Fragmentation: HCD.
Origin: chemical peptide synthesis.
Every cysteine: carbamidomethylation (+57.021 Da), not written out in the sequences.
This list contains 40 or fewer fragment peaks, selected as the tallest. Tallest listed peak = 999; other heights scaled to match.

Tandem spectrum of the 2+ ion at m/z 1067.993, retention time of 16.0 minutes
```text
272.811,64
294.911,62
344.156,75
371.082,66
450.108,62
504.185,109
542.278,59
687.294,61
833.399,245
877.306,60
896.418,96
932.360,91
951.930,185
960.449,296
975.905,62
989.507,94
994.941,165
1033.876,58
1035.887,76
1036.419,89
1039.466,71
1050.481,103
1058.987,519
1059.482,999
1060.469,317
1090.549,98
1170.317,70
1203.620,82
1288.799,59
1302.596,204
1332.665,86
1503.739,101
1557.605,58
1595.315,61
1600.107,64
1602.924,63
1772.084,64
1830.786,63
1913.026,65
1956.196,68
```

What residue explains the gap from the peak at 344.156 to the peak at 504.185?
The gap is 160.029, which matches cysteine (C) with carbamidomethylation, residue mass 160.031.

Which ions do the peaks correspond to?
ion	m/z
y8	833.399
y9 +R	989.507
y10 +T	1090.549
y11 +L	1203.620
y12 +E	1332.665
y14 +GN	1503.739
y16++ +CQ	896.418
y17++ +Q	960.449
b3 +SQQ	344.156
b4 +C	504.185
b8	932.360
b11 +LTR	1302.596
b18++	994.941
y17-NH3++	951.930
precursor-H2O++	1058.987
precursor-NH3++	1059.482

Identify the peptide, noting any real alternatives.
SQQCQGNELTRPSASSQEK
Match confidence: very high, 99%